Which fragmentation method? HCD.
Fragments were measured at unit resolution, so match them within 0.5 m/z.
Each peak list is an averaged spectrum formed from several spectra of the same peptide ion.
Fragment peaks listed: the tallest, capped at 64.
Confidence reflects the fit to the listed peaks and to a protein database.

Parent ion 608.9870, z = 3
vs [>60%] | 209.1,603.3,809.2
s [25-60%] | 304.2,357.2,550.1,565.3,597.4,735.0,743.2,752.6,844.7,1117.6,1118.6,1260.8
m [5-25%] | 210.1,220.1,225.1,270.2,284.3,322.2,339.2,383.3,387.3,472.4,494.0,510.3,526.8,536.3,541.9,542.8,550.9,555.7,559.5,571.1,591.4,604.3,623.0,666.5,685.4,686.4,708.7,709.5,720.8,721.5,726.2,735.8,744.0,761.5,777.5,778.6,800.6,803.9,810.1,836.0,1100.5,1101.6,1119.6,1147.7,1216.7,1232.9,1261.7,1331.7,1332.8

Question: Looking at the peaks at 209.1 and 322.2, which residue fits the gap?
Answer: The observed gap, 113.1, agrees with the residue mass of leucine or isoleucine (L/I), 113.1.

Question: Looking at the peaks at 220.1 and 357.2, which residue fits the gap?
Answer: The observed gap, 137.1, agrees with the residue mass of histidine (H), 137.1.

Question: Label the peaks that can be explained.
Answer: y2 = 220.1, y3 = 357.2, y7 = 777.5, y10 = 1117.6, y10^2 = 559.5, y11 = 1216.7, y14^2 = 752.6, y15^2 = 809.2, y16^2 = 844.7, b2 = 209.1, b3 = 322.2, b5 = 510.3, b12^2 = 623.0, b13 = 1331.7, b13^2 = 666.5, b14^2 = 735.0, b15^2 = 803.9, b15^3 = 536.3, b16^3 = 565.3, y3-H2O = 339.2, y10-NH3 = 1100.5, b3-H2O = 304.2, b6-H2O = 591.4, b14-H2O^2 = 726.2, parent-H2O^3 = 603.3, y10-NH3 M+1 = 1101.6, y10 M+1 = 1118.6, b13 M+1 = 1332.8

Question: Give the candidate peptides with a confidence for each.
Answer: HAISTVVPSRPVSHHSN, 99%

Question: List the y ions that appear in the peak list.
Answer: y2, y3, y7, y10, y11, y14, y15 and y16.